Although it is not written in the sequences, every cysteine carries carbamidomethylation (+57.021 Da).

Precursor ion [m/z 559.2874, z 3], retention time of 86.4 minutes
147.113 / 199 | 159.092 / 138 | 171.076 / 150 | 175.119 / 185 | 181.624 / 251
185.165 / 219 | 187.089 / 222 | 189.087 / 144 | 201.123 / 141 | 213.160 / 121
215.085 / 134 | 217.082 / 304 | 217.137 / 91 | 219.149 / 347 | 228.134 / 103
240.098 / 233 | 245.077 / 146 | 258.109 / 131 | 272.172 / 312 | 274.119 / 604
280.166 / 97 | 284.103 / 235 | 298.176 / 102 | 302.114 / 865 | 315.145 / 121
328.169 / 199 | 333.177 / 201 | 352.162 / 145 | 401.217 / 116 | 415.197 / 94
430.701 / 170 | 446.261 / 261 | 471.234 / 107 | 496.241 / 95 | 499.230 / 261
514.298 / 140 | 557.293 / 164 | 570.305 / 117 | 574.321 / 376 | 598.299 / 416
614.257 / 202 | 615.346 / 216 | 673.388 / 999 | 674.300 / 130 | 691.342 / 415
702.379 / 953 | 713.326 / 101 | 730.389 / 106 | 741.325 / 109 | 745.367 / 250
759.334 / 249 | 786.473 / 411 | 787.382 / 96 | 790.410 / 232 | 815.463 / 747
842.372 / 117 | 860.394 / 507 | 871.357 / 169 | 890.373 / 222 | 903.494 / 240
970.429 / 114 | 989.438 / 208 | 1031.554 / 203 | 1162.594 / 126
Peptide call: TDPSIMGGMIVQIGEK
Confidence in the match: 0.99
Modifications: none
Elemental formula: C71H122N18O24S2
Error: +4.9 ppm
Matched intensity: 28%
Cleavages seen: 10 of 15
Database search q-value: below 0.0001
Precursor neutral mass: 1674.840 Da
Identified fragments:
y6	673.388
y7	786.473
y5	574.321
b2	217.082
y4	446.261
b8	759.334
b9	890.373
y10	1031.554
y3	333.177
y1	147.113
y5-NH3	557.293
a2	189.087
y11	1162.594
b8-H2O	741.325
y14²⁺	730.389
internal-PSI	298.176
internal-PSI-H2O	280.166
b5-H2O	496.241

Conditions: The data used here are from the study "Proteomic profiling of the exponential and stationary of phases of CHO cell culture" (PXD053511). Sample: Cricetulus griseus. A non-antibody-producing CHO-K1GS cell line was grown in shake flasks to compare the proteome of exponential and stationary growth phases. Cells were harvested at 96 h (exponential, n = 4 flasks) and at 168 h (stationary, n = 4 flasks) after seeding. Experimental condition: strain: CHO-K1GS (non-antibody producing); material: cell pellet; medium: CD FortiCHO with 4 mM L-glutamine; treatment: cycloheximide before harvest; dose: 100 µg/ml for 5 min; time: 96 h (exponential phase). For digestion, trypsin was used. Spectra from Orbitrap Eclipse, fragmentation method HCD.